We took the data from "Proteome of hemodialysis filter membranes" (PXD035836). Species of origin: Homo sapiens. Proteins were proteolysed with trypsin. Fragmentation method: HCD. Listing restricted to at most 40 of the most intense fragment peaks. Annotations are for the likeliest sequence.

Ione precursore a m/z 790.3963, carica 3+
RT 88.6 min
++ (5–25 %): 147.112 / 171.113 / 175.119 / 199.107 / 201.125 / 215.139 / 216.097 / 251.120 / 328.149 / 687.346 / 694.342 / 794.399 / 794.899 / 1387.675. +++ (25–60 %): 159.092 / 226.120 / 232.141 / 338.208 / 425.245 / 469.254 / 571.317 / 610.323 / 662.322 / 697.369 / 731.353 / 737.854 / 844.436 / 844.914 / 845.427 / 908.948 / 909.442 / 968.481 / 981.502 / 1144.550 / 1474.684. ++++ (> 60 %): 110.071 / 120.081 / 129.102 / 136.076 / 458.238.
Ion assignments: H immonium at 110.071; Y immonium at 136.076; W immonium at 159.092; y1 at 175.119; int LS at 201.125; int TL at 215.139; int SQ at 216.097; y2 at 232.141; b3 at 338.208; b4 at 425.245; y4 at 458.238; y5 at 571.317; b6 at 610.323; y11 2+ at 694.342; y6 at 731.353; y12 2+ at 737.854; y13 2+ at 794.399; y13 2+ isotope at 794.899; y7 at 844.436; y14 2+ at 844.914; y16 2+ at 908.948; y16 2+ isotope at 909.442; y8 at 981.502; y9 at 1144.550; y11 at 1387.675; y12 at 1474.684
Call: (-18.01)-ELLSQGATLSGWYHLC(+57.02)LPEGR, fair, 70%
Precursor neutral mass: 2368.167 Da